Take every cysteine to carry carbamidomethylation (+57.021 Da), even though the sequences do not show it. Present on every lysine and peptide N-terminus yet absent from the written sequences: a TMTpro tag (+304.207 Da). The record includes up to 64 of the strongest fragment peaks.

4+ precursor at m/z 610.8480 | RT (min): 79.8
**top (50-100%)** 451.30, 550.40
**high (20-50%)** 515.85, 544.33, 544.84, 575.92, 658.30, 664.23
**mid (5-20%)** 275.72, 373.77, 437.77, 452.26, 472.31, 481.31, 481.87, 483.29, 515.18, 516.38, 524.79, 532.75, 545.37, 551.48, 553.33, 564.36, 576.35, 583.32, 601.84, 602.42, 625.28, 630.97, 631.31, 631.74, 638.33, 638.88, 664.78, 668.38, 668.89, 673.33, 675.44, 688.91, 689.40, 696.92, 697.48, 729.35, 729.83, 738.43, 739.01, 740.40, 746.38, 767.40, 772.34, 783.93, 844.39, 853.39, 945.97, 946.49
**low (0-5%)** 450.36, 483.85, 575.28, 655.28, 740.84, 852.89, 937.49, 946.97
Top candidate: AVTVAQSSGIGTVGDGWVK - very strong, 99%
Explained intensity: 45%; Species: Streptomyces formicae; Neutral mass: 2439.363 Da; Order not fixed by the main ion series: A1-T3, I10-G11, G14-W17
Annotated peaks: 275.72 is y2^2; 451.30 is y1; 452.26 is y1 13C; 483.29 is y6^2; 532.75 is y7^2; 544.33 is b9-H2O^2; 550.40 is y2; 551.48 is y2 13C; 553.33 is b9^2; 576.35 is b3; 583.32 is y8^2; 638.33 is b11^2; 668.38 is y10^2; 675.44 is b4; 696.92 is y11^2; 738.43 is b13^2; 740.40 is y12^2; 746.38 is b5; 783.93 is y13^2; 946.49 is b17^2

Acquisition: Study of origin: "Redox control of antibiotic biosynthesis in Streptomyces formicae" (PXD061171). The sample analysed here came from Streptomyces formicae. Sample conditions: material: whole-cell biomass; medium: SFM agar; time: 5 days growth. Proteins were digested with trypsin. Run on Orbitrap Eclipse, fragmented with CID. Fragment m/z values are accurate only to about 0.5.